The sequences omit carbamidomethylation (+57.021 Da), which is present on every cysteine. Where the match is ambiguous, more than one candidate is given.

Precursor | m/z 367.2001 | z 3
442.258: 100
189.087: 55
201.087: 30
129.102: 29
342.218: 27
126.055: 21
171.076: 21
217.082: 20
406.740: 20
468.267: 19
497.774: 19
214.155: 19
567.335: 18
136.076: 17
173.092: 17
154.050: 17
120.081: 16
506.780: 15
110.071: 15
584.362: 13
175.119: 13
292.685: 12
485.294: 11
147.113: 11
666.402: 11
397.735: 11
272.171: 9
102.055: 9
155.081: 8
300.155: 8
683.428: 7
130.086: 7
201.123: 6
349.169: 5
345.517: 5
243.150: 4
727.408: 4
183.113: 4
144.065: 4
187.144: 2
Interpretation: SEAQ[Deamidated]VVGRPR, 99%
Chemical formula: C45H78N16O16
Mass error: +0.3 ppm
Share of listed intensity explained: 66%
Cleavages seen: 8 of 9
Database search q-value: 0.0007
Order not shown by the fragments: G7-R8
Peak labels:
442.258: 100 y8²⁺
189.087: 55 a2
201.087: 30 internal-EA
129.102: 29 ?
342.218: 27 y6²⁺
126.055: 21 ?
171.076: 21 ?
217.082: 20 b2
406.740: 20 y7²⁺
468.267: 19 y4-NH3
497.774: 19 y9-H2O²⁺
214.155: 19 ?
567.335: 18 y5-NH3
136.076: 17 ?
173.092: 17 internal-EA-CO
154.050: 17 ?
120.081: 16 ?
506.780: 15 y9²⁺
110.071: 15 ?
584.362: 13 y5
175.119: 13 y1
292.685: 12 y5²⁺
485.294: 11 y4
147.113: 11 ?
666.402: 11 y6-NH3
397.735: 11 ?
272.171: 9 y2
102.055: 9 immonium E
155.081: 8 ?
300.155: 8 internal-AQ[Deamidated]V
683.428: 7 y6
130.086: 7 ?
201.123: 6 ?
349.169: 5 ?
345.517: 5 ?
243.150: 4 y4²⁺
727.408: 4 ?
183.113: 4 ?
144.065: 4 ?
187.144: 2 ?

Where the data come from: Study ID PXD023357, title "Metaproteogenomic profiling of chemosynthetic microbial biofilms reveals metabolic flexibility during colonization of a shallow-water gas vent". Experimental condition: organism: microbial mat metagenome (Epsilon- and Gammaproteobacteria); material: filamentous microbial biofilm; setting: shallow-water marine gas vent, about 3 m depth; extract: total protein, Laemmli buffer and urea, in-gel trypsin digest; method: label-free nanoLC-MS/MS, C18, Q Exactive HF, data-dependent acquisition. Cleaved with trypsin.